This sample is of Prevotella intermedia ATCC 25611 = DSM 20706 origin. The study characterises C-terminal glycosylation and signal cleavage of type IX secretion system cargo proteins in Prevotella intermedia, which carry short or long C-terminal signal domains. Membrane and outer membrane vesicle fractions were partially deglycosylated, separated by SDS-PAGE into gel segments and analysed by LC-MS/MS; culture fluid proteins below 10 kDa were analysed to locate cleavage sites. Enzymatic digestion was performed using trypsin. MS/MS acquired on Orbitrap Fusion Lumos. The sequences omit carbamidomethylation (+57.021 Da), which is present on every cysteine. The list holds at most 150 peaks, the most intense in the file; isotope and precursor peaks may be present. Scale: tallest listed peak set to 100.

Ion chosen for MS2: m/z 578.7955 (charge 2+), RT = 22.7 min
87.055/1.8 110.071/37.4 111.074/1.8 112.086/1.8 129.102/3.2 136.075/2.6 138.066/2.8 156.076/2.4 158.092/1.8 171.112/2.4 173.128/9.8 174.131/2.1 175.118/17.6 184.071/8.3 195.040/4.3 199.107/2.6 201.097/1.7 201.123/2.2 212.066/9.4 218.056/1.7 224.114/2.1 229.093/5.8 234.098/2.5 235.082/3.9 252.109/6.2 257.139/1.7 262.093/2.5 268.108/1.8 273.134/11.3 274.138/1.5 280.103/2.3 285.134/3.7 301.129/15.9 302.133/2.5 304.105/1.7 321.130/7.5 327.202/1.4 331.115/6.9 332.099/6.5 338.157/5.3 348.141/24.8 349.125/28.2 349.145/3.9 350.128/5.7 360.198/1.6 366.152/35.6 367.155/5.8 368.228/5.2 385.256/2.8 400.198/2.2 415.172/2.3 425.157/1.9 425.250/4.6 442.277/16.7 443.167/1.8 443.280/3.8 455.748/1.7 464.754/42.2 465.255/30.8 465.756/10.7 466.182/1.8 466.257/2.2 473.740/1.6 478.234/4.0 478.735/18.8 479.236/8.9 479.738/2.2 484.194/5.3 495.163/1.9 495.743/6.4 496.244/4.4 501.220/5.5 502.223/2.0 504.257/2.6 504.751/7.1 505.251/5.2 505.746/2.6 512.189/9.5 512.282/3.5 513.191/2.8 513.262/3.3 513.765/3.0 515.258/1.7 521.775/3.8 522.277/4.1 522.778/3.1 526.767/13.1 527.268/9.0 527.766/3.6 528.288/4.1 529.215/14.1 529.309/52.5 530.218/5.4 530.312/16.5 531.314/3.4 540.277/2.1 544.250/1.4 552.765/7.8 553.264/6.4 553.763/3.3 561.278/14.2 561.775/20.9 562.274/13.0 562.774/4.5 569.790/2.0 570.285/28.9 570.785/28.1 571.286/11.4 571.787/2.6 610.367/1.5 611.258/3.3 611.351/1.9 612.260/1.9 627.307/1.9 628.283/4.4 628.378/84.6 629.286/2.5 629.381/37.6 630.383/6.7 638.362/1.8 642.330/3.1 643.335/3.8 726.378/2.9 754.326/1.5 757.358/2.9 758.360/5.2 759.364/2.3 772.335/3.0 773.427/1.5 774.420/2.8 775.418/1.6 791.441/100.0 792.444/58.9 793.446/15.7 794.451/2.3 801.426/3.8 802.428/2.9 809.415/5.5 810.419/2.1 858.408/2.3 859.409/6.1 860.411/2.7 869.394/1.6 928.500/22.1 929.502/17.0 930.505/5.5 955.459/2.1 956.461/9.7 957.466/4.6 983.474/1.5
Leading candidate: NNHYVSGPLR
P(correct): 0.99
Modified residues: none
Elemental formula: C50H77N17O15
Calculated monoisotopic mass: 1155.5785 Da
Error: -1.8 ppm
Explained intensity: 74%
Bonds covered: 9 of 9
Neutral mass: 1155.576 Da
Residues whose order the peaks leave open: none
Peak assignments: 791.44 y7, 628.38 y6, 792.44 y7+i, 529.31 y5, 464.75 y8^2, 629.38 y6+i, 110.07 H immonium, 366.15 b3, 465.26 y8^2+i, 570.29 precursor-NH3^2, 349.13 b3-NH3, 570.79 precursor-NH3^2+i, 348.14 b3-H2O, 928.50 y8, 175.12 y1, 929.50 y8+i, 442.28 y4, 530.31 y5+i, 301.13 int HY, 793.45 y7+2i, 529.22 b4, 571.29 precursor-NH3^2+2i, 273.13 int HY-CO, 465.76 y8^2+2i, 512.19 b4-NH3, 212.07 b2-NH3, 630.38 y6+2i, 252.11 int NH, 367.16 b3+i, 229.09 b2, 350.13 b3-NH3+i, 930.51 y8+2i, 501.22 a4, 530.22 b4+i, 338.16 a3, 368.23 y3-NH3, 425.25 y4-NH3, 628.28 b5, 522.28 y9^2+i, 349.15 b3-H2O+i, 521.78 y9^2, 443.28 y4+i, 512.28 y5-NH3, 531.31 y5+2i, 611.26 b5-NH3, 513.26 y9-NH3^2, 522.78 y9^2+2i, 513.77 y9-NH3^2+i, 772.34 b7, 513.19 b4-NH3+i, 385.26 y3, 774.42 y7-NH3, 571.79 precursor-NH3^2+3i, 136.08 Y immonium, 629.29 b5+i, 302.13 int HY+i, 415.17 int NHY, 794.45 y7+3i, 400.20 int HYV, 466.26 y8^2+3i, 224.11 int NH-CO, 502.22 a4+i, 569.79 precursor-H2O^2, 611.35 y6-NH3, 612.26 b5-NH3+i, 158.09 y1-NH3, 87.06 a1, 111.07 H immonium+i, 112.09 R-NH3 immonium, 455.75 y8-H2O^2, 201.10 a2, 775.42 y7-NH3+i, 869.39 b8, 773.43 y7-H2O, 274.14 int HY-CO+i, 754.33 b7-H2O, 610.37 y6-H2O